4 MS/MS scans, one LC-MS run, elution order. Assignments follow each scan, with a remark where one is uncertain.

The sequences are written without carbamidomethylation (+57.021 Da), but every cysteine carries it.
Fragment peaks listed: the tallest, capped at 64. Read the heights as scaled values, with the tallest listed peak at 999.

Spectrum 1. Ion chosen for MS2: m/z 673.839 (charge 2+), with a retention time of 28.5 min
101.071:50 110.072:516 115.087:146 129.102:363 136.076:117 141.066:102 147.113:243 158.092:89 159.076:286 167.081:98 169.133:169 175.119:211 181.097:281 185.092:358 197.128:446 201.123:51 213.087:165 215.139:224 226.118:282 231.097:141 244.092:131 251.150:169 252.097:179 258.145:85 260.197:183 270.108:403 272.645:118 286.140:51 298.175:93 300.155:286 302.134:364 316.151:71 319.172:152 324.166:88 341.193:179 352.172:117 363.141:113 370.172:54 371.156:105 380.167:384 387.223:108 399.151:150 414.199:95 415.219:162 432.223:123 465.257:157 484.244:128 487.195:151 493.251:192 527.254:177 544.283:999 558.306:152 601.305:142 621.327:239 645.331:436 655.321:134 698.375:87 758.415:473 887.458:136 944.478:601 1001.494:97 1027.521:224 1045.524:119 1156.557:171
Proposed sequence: no peptide assigned
Observed mass: 1345.663 Da

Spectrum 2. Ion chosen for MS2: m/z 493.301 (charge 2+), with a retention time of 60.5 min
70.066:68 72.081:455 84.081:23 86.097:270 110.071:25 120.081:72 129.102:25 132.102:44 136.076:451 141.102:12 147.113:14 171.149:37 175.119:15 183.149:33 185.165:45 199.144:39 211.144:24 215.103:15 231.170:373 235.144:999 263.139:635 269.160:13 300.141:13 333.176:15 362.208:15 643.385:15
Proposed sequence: unknown
Observed mass: 984.587 Da

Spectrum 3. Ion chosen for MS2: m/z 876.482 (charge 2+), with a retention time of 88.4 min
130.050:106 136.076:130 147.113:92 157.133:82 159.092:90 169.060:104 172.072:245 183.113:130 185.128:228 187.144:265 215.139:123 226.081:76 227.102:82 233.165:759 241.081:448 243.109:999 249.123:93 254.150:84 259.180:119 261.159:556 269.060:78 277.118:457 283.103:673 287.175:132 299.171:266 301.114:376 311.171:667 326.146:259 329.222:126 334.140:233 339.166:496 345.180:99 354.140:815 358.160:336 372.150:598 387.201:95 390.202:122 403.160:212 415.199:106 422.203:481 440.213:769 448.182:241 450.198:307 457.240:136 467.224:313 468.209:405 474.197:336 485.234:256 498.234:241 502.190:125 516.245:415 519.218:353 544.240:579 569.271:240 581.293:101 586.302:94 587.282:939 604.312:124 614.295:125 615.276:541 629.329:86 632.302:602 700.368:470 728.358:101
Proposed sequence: unknown
Observed mass: 1750.949 Da

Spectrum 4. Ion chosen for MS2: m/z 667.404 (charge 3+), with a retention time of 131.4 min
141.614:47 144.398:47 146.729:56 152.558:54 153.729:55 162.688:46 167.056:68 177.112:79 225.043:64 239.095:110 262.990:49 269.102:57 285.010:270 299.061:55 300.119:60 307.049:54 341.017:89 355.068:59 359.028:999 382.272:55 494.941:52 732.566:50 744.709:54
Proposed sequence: unidentified
Observed mass: 1999.190 Da

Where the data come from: This one is from Saccharomyces cerevisiae. Digestion enzyme: trypsin. The mass spectrometer was Q Exactive HF.